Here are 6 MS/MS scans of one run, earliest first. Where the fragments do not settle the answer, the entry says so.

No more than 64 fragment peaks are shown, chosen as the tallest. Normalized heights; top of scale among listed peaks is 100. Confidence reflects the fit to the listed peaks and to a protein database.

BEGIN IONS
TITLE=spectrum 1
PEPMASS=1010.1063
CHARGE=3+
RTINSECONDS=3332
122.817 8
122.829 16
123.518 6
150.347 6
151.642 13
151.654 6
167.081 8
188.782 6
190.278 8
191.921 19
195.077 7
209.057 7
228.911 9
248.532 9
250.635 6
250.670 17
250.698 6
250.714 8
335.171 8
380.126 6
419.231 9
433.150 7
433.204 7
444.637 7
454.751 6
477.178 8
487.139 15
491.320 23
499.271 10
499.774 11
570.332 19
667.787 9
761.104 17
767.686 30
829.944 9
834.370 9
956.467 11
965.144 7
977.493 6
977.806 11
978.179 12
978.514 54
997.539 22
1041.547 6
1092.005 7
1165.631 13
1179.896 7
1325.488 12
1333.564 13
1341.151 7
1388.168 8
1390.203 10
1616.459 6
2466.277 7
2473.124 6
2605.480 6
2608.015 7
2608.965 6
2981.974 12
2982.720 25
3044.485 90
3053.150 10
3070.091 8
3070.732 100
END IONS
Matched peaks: y3 +EER at 433.204; b3 +[TMTpro]-GHA at 570.332; b8 at 997.539; b8++ at 499.271; b10 +PA at 1165.631; y12-H3PO4 at 1333.564; b6-H2O++ at 419.231; b7-H2O++ at 454.751; b8++ isotope at 499.774
ID: [TMTpro]-GHAPSTAAPAPS[Phospho]PAPMS[Phospho]SSVQSDEER
Posterior probability: 15%
Also possible: [TMTpro]-GHAPSTAAPAPS[Phospho]PAPMSS[Phospho]SVQSDEER (15%); [TMTpro]-GHAPSTAAPAPS[Phospho]PAPMSSS[Phospho]VQSDEER (15%); [TMTpro]-GHAPSTAAPAPS[Phospho]PAPMSSSVQS[Phospho]DEER (10%)

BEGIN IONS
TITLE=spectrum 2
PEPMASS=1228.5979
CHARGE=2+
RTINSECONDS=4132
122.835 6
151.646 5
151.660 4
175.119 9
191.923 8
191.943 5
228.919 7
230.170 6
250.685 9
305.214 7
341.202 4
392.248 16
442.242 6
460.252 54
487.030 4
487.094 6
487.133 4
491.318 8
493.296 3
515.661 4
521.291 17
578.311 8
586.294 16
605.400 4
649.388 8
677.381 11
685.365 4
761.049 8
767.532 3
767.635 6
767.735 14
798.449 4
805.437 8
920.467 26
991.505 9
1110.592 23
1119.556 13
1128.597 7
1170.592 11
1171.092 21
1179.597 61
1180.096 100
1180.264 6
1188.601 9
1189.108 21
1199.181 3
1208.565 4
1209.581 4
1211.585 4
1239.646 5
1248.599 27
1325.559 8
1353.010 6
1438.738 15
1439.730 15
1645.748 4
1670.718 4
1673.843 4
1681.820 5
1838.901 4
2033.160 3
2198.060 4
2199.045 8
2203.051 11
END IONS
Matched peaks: y1 +R at 175.119; y4 +PST at 460.252; y11 at 1208.565; b1 +[TMTpro]-S at 392.248; b2 +E at 521.291; b3 +G at 578.311; b4 +V at 677.381; b5 +Q at 805.437; b6 +D at 920.467; b7 +A at 991.505; b8 +Q at 1119.556; b9 +E at 1248.599; b13 at 1673.843; y4-H2O at 442.242; y6-H3PO4 at 586.294; y7-H3PO4 at 685.365; y8-H3PO4 at 798.449; y11-H3PO4 at 1110.592; y12-H3PO4 at 1239.646; y14-H3PO4 at 1438.738; y16-H3PO4 at 1681.820; a2 at 493.296; a4 at 649.388; parent-H3PO4++ at 1179.597; cleaved tag at 305.214; parent-H3PO4++ isotope at 1180.096; y14-H3PO4 isotope at 1439.730
ID: [TMTpro]-SEGVQDAQEPQSLVGS[Phospho]PSTR
Posterior probability: 90%
Also possible: none

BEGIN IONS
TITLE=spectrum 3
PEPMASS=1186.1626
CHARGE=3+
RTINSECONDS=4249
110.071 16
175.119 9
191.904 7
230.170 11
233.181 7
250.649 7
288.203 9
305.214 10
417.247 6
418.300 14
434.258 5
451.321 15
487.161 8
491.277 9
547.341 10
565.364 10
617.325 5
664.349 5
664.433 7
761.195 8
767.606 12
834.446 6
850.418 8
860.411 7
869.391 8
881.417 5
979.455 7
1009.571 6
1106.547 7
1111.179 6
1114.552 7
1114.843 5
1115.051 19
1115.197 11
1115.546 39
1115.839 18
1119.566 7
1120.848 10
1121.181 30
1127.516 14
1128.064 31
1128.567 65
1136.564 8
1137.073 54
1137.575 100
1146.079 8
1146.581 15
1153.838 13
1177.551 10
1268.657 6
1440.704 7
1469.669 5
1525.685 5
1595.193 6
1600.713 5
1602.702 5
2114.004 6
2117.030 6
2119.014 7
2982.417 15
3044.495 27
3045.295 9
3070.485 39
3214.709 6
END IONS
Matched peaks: y1 +R at 175.119; y2 +L at 288.203; y3 +E at 417.247; y5 +AE at 617.325; b1 +[TMTpro]-E at 434.258; b3 +TE at 664.349; b5 +GE at 850.418; b6 +E at 979.455; b10 at 1469.669; b11 +M at 1600.713; b12++ +H at 869.391; y8-H3PO4 at 860.411; imm H at 110.071; cleaved tag at 305.214
ID: [TMTpro]-ETEGEEQAQYMHVGS[Phospho]C[Carbamidomethyl]QHLS[Phospho]SSAEELR
Posterior probability: 40%
Also possible: [TMTpro]-ETEGEEQAQYMHVGS[Phospho]C[Carbamidomethyl]QHLSSS[Phospho]AEELR (25%); [TMTpro]-ETEGEEQAQYMHVGS[Phospho]C[Carbamidomethyl]QHLSS[Phospho]SAEELR (20%)

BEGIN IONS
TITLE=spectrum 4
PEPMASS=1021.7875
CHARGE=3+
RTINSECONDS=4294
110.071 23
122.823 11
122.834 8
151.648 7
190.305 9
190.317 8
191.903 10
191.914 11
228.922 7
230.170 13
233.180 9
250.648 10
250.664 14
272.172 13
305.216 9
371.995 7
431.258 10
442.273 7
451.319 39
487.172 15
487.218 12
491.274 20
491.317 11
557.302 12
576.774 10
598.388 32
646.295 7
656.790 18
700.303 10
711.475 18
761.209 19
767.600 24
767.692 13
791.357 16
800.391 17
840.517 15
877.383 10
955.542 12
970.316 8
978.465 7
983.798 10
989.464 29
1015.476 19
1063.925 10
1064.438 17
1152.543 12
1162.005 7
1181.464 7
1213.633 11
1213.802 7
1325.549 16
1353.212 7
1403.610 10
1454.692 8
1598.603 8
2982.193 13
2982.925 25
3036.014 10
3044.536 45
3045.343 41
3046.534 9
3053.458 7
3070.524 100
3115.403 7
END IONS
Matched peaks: y1 +K[TMTpro] at 451.319; y2 +F at 598.388; y3 +L at 711.475; y4 +E at 840.517; y5 +D at 955.542; y7 +EE at 1213.633; b1 +[TMTpro]-H at 442.273; y10-H2O at 1454.692; imm H at 110.071; cleaved tag at 305.216
ID: [TMTpro]-HNQDS[Phospho]QHC[Carbamidomethyl]SLSGDEEDELFK[TMTpro]
Posterior probability: 40%
Also possible: [TMTpro]-HNQDSQHC[Carbamidomethyl]SLS[Phospho]GDEEDELFK[TMTpro] (40%); [TMTpro]-HNQDSQHC[Carbamidomethyl]S[Phospho]LSGDEEDELFK[TMTpro] (10%)

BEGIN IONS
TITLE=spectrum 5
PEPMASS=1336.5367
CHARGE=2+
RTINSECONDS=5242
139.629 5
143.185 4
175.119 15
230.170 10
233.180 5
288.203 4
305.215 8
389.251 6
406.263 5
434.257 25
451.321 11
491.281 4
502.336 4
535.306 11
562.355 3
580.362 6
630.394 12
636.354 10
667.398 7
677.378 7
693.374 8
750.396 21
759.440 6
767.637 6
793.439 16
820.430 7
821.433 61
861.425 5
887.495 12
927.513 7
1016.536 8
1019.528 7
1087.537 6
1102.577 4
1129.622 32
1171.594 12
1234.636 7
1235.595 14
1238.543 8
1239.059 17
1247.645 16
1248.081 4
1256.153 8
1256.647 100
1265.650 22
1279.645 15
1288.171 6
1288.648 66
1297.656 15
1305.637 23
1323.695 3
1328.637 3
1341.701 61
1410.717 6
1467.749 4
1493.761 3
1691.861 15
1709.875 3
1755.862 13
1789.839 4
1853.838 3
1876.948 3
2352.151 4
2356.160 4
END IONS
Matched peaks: y1 +K[TMTpro] at 451.321; y2 +E at 580.362; y3 +S at 667.398; y5 +PY at 927.513; y6 +C[Carbamidomethyl] at 1087.537; b3 +[TMTpro]-GSL at 562.355; b4 +D at 677.378; b6-H3PO4 at 861.425; cleaved tag at 305.215
ID: [TMTpro]-GSLDS[Phospho]DNDDS[Phospho]DC[Carbamidomethyl]PYSEK[TMTpro]
Posterior probability: 90%
Also possible: none

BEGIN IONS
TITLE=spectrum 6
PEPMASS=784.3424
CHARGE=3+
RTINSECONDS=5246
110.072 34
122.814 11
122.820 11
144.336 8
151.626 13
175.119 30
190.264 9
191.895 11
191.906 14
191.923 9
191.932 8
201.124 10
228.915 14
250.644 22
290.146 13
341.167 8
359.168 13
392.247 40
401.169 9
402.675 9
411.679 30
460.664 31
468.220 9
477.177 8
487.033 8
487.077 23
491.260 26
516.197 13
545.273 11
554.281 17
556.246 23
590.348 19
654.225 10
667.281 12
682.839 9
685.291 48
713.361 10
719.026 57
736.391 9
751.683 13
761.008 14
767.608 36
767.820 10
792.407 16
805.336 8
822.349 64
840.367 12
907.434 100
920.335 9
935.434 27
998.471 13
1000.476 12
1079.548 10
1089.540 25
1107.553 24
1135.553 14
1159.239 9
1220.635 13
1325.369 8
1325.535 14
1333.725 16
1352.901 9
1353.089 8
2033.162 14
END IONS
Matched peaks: y1 +R at 175.119; y2 +D at 290.146; b1 +[TMTpro]-S at 392.247; b3 +PT at 590.348; b5 +SD at 792.407; b6 +D at 907.434; b8 +IS at 1107.553; b9 +L at 1220.635; b10 +L at 1333.725; y3-H3PO4 at 359.168; y5-H3PO4 at 654.225; y7-H3PO4 at 920.335; y7-H3PO4++ at 460.664; b8-H2O at 1089.540; parent-H3PO4+++ at 751.683; internal-PTSD at 401.169; internal-PTSDD at 516.197; imm H at 110.072
ID: [TMTpro]-SPTSDDISLLHES[Phospho]QS[Phospho]DR
Posterior probability: 99%
Also possible: none

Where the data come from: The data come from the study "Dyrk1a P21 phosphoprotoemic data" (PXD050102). The biological source of the sample is Mus musculus. The sample: material: whole brain; time: postnatal day 21; extract: phosphopeptide immunoaffinity enrichment. Proteolysis: trypsin. Instrument: Orbitrap Fusion, HCD.